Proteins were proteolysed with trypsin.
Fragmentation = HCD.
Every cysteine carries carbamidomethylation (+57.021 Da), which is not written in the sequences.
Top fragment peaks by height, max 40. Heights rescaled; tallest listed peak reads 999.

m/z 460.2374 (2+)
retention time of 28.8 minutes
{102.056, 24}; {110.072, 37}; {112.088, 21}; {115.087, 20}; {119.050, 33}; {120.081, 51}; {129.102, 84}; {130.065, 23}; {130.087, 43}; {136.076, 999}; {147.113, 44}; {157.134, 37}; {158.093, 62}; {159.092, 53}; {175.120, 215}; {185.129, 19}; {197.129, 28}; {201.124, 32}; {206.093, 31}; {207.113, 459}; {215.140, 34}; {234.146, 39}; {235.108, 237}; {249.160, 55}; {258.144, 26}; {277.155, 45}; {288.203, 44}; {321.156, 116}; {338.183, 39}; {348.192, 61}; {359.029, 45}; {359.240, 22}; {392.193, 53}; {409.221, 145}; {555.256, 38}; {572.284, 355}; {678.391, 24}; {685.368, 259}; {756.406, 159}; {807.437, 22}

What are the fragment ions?
175.120 (y1 +R) | 338.183 (y2 +Y) | 409.221 (y3 +A) | 572.284 (y4 +Y) | 685.368 (y5 +I) | 756.406 (y6 +A) | 235.108 (b2 +YA) | 348.192 (b3 +I) | 158.093 (y1-NH3) | 321.156 (y2-NH3) | 392.193 (y3-NH3) | 555.256 (y4-NH3) | 207.113 (a2) | 157.134 (int(AI-CO)) | 185.129 (int(AI)) | 249.160 (int(IY-CO)) | 277.155 (int(IY)) | 112.088 (imm. R-NH3) | 136.076 (imm. Y)

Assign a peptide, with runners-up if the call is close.
YAIYAYR
Posterior probability: 99%
Next best: n/a

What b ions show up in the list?
b2 and b3.

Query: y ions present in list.
y1, y2, y3, y4, y5 and y6.